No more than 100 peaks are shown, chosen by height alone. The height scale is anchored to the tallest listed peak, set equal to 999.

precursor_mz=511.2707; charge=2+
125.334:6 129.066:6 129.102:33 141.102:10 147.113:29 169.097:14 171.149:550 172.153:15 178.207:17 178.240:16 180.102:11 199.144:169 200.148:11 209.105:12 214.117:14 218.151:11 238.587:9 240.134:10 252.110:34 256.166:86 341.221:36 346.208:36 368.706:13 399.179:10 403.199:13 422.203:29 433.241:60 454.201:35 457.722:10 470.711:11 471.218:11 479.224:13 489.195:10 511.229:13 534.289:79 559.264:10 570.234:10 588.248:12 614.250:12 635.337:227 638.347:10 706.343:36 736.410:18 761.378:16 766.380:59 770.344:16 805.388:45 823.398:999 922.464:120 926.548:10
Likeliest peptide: VVGMTTSGAAK
Confidence: 99%
Modifications: none; Chemical formula: C42H76N12O15S; Calculated monoisotopic mass: 1020.5274 Da; Precursor error: -0.5 ppm; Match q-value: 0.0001
Peak identities:
m/z 147.113: y1
m/z 218.151: y2
m/z 346.208: y4
m/z 433.241: y5
m/z 534.289: y6
m/z 635.337: y7
m/z 766.380: y8
m/z 823.398: y9
m/z 922.464: y10
m/z 199.144: b2
m/z 256.166: b3
m/z 129.102: y1-H2O
m/z 805.388: y9-H2O
m/z 403.199: y9-H2O++
m/z 171.149: a2
m/z 129.066: int(GA)
m/z 172.153: a2 isotope
m/z 200.148: b2 isotope

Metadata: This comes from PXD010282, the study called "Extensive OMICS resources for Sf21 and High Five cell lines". The study's record names Spodoptera frugiperda and Trichoplusia ni. Sample conditions: strain: High Five; material: cells; extract: tryptic peptides, high pH reversed-phase prefractionated; method: MaxQuant Andromeda peak list, HCD FTMS. Protein cleavage by trypsin. The peak lists were processed by MaxQuant, which moves fragments of known charge to their 1+ m/z.